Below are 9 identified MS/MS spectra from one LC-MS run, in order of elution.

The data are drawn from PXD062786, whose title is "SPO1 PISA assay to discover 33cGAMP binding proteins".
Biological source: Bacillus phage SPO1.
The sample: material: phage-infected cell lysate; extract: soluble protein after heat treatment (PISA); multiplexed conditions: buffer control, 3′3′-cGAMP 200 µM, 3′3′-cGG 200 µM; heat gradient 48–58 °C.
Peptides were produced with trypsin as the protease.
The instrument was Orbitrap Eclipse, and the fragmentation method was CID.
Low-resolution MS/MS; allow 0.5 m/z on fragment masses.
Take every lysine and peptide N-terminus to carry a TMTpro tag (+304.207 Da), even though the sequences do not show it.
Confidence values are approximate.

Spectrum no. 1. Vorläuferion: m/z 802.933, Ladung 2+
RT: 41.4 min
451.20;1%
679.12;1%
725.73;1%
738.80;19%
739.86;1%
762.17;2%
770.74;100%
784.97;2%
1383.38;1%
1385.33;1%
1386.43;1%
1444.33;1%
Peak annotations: none made
Top candidate: M(ox)NIAEQM(ox)K 0.90
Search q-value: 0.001; Neutral mass: 1603.851 Da; Residues whose order the peaks leave open: M1-K8

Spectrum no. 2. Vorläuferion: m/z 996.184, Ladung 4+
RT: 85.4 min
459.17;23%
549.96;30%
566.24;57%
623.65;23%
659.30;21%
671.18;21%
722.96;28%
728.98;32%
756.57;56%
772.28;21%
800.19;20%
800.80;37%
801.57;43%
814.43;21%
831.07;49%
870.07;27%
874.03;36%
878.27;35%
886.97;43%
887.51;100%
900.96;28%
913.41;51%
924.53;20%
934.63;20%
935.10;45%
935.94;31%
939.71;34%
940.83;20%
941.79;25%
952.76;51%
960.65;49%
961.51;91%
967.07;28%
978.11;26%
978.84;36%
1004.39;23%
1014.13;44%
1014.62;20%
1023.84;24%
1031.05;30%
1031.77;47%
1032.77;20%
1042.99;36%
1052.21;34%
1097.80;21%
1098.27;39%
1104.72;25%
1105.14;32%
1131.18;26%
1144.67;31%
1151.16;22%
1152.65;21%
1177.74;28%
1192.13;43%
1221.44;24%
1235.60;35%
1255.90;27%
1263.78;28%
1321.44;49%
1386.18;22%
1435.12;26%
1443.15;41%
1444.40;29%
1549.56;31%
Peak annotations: {"659.30": "y5", "886.97": "y8", "1131.18": "y10", "566.24": "y10^2", "1192.13": "y23^2", "1235.60": "y24^2", "1321.44": "y26^2", "878.27": "b8", "935.10": "b9", "1098.27": "b10", "800.19": "b15^2", "1031.77": "b20^2", "1105.14": "b21^2", "935.94": "b9 M+1"}
Top candidate: NGGGSGSGGYNEGNSGGGQYFGGGQNDNPFGGNQNNQR 0.90
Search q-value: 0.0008; Neutral mass: 3980.707 Da; Residues whose order the peaks leave open: N1-G8, N11-E12, G13-N14, G16-Y20, G22-N28, P29-F30, G31-N33, Q34-R38

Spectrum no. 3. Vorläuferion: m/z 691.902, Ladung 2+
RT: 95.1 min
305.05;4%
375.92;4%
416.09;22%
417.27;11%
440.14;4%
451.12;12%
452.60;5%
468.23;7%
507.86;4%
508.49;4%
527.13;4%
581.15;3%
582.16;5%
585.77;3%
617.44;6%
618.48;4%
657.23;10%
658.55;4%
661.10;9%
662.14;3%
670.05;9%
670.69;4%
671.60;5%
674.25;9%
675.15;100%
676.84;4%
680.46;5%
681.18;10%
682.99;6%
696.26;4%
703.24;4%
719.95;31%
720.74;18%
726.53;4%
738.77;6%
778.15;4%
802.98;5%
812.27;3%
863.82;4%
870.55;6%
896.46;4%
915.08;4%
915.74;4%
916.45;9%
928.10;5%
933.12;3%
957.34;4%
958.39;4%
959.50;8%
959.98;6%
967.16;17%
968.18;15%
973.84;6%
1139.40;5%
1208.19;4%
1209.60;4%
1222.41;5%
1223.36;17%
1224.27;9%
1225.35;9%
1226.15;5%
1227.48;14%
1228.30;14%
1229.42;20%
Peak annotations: {"416.09": "y4", "703.24": "y7", "468.23": "b1", "581.15": "b2", "680.46": "b3", "440.14": "a1"}
Top candidate: YLVATDVAAR 0.90
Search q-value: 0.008; Neutral mass: 1381.789 Da; Residues whose order the peaks leave open: A4-D6, V7-R10

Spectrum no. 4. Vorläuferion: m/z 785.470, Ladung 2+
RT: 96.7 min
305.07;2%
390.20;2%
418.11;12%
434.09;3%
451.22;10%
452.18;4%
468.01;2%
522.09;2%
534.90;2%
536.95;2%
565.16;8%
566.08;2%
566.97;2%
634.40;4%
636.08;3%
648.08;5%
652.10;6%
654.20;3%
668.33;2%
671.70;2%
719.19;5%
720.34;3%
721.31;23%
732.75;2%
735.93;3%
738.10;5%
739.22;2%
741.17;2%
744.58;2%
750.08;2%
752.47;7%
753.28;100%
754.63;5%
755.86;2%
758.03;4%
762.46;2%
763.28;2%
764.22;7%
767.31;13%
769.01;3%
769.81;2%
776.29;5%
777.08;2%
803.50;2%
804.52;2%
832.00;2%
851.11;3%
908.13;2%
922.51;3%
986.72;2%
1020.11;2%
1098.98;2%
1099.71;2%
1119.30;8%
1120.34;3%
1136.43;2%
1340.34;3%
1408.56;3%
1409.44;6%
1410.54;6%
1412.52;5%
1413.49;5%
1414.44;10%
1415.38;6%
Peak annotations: {"451.22": "y1", "738.10": "y4", "851.11": "y5", "1136.43": "y8", "648.08": "b3", "719.19": "b4", "721.31": "y4-17", "776.29": "parent-18^2", "452.18": "y1 M+1", "720.34": "b4 M+1", "739.22": "y4 M+1"}
Top candidate: ETIAITADK 0.99
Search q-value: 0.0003; Neutral mass: 1568.925 Da; Residues whose order the peaks leave open: T2-I3, T6-D8

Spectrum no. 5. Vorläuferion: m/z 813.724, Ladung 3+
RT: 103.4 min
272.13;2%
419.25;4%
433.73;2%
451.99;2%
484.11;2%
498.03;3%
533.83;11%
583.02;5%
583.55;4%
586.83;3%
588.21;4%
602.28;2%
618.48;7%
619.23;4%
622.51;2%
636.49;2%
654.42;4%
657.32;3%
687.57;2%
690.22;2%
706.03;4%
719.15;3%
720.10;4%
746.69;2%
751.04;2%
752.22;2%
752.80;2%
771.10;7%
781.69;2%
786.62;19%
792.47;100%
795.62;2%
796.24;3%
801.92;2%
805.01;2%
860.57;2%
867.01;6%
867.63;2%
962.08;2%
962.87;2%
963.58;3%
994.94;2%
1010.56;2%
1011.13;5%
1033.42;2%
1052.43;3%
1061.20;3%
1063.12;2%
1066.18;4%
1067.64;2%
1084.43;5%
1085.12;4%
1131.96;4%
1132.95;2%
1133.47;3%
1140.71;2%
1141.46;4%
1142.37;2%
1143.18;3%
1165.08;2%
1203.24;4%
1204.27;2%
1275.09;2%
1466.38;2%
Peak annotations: {"272.13": "y2", "719.15": "y5", "962.08": "y7", "1061.20": "y8", "1203.24": "y10", "451.99": "b1", "751.04": "b4", "1066.18": "b7", "533.83": "b7^2", "654.42": "b10^2", "796.24": "b13^2", "1084.43": "b17^2", "1204.27": "y10 M+1"}
Top candidate: M(ox)LGEDEAVAAAVNEHYM(ox)PR 0.90
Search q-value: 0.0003; Neutral mass: 2438.150 Da; Residues whose order the peaks leave open: L2-E4, D5-A7, V8-A9, H15-M17, P18-R19

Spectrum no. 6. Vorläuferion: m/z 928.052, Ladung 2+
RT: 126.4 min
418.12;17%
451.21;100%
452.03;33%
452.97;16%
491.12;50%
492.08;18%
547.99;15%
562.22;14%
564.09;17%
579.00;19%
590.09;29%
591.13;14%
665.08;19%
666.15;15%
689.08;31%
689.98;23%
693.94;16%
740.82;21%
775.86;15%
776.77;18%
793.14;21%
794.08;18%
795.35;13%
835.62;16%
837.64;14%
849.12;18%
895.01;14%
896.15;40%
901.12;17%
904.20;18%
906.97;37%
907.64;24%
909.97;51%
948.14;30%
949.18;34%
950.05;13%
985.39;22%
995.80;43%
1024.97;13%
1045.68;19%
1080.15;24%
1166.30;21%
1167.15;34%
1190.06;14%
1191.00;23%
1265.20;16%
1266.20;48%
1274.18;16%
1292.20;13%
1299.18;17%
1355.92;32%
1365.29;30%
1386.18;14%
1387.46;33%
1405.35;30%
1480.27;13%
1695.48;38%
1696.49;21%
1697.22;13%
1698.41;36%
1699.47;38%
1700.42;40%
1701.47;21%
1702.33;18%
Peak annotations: {"451.21": "y1", "907.64": "y5", "491.12": "b2", "562.22": "a3", "452.03": "y1 M+1", "492.08": "b2 M+1"}
Top candidate: SVVVSGDIETIK 0.99
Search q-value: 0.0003; Neutral mass: 1854.089 Da; Residues whose order the peaks leave open: S1-V2, V3-D7, I8-I11

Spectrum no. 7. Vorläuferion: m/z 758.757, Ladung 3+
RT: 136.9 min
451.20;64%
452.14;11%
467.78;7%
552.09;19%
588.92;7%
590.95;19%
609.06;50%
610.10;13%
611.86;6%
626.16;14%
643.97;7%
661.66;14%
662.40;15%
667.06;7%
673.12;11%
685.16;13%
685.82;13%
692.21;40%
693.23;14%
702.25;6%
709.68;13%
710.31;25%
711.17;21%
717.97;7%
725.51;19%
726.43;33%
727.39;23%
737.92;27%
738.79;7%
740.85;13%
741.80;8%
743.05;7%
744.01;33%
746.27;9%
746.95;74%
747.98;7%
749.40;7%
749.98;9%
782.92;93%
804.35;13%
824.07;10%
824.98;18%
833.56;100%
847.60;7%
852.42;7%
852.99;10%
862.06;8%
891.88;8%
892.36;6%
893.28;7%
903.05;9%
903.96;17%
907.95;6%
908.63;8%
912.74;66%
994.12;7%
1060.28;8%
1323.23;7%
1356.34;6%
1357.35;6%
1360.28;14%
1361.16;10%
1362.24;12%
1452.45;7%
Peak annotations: {"451.20": "y1", "552.09": "y2", "609.06": "y3", "710.31": "y4", "692.21": "y11^2", "892.36": "b5", "626.16": "b9^2", "661.66": "b10^2", "726.43": "b11^2", "782.92": "b12^2", "833.56": "b13^2", "862.06": "b14^2", "912.74": "b15^2", "852.99": "b14-18^2", "610.10": "y3 M+1"}
Top candidate: FNNVLTSNGAEITGTK 0.90
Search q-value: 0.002; Neutral mass: 2273.249 Da; Residues whose order the peaks leave open: F1-L5, T6-G9

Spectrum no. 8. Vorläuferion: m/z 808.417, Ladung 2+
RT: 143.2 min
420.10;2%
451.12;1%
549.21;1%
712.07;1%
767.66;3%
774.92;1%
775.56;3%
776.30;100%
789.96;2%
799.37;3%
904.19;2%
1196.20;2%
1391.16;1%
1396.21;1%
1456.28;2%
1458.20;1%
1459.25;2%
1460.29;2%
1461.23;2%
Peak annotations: {"420.10": "b1", "775.56": "b4", "799.37": "parent-18^2"}
Top candidate: DEILEM(ox)YLNR 0.90
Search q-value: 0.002; Neutral mass: 1614.819 Da; Residues whose order the peaks leave open: E2-L4, E5-R10

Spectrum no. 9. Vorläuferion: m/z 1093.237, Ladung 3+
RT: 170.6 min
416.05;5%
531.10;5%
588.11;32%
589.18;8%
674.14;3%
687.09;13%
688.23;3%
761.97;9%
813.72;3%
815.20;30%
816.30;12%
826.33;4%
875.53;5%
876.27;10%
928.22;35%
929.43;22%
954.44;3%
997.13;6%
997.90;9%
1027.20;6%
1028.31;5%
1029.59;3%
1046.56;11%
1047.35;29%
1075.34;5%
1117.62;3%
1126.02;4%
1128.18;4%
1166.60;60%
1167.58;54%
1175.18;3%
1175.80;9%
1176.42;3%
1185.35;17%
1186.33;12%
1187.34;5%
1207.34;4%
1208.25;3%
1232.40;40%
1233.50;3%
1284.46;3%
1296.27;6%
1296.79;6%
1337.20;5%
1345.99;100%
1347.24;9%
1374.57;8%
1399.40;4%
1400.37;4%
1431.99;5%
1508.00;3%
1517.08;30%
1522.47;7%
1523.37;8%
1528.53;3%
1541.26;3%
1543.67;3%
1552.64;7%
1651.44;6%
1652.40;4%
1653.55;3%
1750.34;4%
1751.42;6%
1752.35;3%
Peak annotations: {"416.05": "y4", "531.10": "y5", "588.11": "y6", "687.09": "y7", "815.20": "y8", "928.22": "y9", "1185.35": "y12", "1284.46": "y13", "1399.40": "y14", "813.72": "y16^2", "674.14": "b3", "1207.34": "b7", "1522.47": "b10", "761.97": "b10^2", "1651.44": "b11", "997.90": "b14^2", "1047.35": "b15^2", "1075.34": "b16^2", "1126.02": "b17^2", "1175.80": "b18^2", "1232.40": "b19^2", "1345.99": "b21^2", "1517.08": "b25^2", "1166.60": "b18-18^2", "589.18": "y6 M+1", "688.23": "y7 M+1", "816.30": "y8 M+1", "1186.33": "y12 M+1", "1208.25": "b7 M+1", "1523.37": "b10 M+1", "1652.40": "b11 M+1"}
Top candidate: QQIQNYQSDIEVQDVGTVIQVGDGIAR 0.99
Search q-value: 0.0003; Neutral mass: 3276.689 Da; Residues whose order the peaks leave open: Q1-I3, Q4-Q7, S8-I10, V12-Q13, G24-I25, A26-R27